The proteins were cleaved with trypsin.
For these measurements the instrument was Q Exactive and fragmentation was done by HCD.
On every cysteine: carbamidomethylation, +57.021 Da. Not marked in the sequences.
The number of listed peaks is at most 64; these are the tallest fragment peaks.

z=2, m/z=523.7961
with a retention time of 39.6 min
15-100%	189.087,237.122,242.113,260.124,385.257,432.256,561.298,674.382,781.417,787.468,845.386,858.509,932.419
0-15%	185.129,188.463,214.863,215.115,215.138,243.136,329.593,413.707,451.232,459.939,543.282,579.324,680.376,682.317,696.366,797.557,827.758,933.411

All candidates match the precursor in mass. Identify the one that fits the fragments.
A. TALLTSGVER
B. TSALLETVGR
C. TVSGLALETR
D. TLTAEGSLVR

Option B, TSALLETVGR. Matching b and y ions: 0 for A, 7 for B, 0 for C and 1 for D.

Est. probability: 0.99
Fragment matches:
* 185.129 = internal-AL
* 189.087 = b(2)
* 215.115 = y(2)-NH3
* 215.138 = internal-LE-CO
* 242.113 = b(3)-H2O
* 243.136 = internal-LE
* 260.124 = b(3)
* 432.256 = y(4)
* 561.298 = y(5)
* 674.382 = y(6)
* 787.468 = y(7)
* 858.509 = y(8)